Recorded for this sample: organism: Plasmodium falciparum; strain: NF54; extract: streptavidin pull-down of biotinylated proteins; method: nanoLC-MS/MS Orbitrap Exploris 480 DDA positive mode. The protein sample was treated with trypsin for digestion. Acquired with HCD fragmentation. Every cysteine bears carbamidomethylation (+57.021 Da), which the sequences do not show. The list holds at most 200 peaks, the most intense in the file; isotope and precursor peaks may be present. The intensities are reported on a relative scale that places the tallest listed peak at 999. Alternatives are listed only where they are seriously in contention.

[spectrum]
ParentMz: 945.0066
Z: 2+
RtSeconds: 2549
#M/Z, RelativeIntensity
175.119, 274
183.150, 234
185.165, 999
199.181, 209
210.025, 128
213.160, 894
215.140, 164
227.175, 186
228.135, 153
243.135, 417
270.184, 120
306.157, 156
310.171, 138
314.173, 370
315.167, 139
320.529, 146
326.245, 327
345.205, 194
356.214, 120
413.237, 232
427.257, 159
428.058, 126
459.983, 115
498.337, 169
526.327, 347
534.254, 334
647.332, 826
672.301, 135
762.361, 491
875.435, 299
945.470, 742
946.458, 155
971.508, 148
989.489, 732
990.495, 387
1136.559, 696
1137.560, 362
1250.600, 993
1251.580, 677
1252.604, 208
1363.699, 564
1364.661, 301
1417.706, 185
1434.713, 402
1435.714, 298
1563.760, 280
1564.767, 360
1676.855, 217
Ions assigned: 175.119 y1 +R, 306.157 y2 +M, 534.254 y4 +NN, 647.332 y5 +I, 762.361 y6 +D, 875.435 y7 +I, 989.489 y8 +N, 1136.559 y9 +F, 1250.600 y10 +N, 1363.699 y11 +L, 1434.713 y12 +A, 1563.760 y13 +E, 1676.855 y14 +L, 213.160 b2 +VI, 326.245 b3 +L, 526.327 b5 +EA, 1417.706 y12-NH3, 185.165 a2, 199.181 IL-CO internal, 215.140 LE-CO internal, 227.175 IL internal, 228.135 LN internal, 243.135 LE internal, 314.173 LEA internal, 427.257 ILEA internal, 990.495 y8 13C, 1137.560 y9 13C, 1435.714 y12 13C, 1564.767 y13 13C
Peptide matches:
- VILEALNFNIDINNMR, very strong
Bond coverage: 13 of 15 | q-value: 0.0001 | Residues whose order the peaks leave open: V1-I2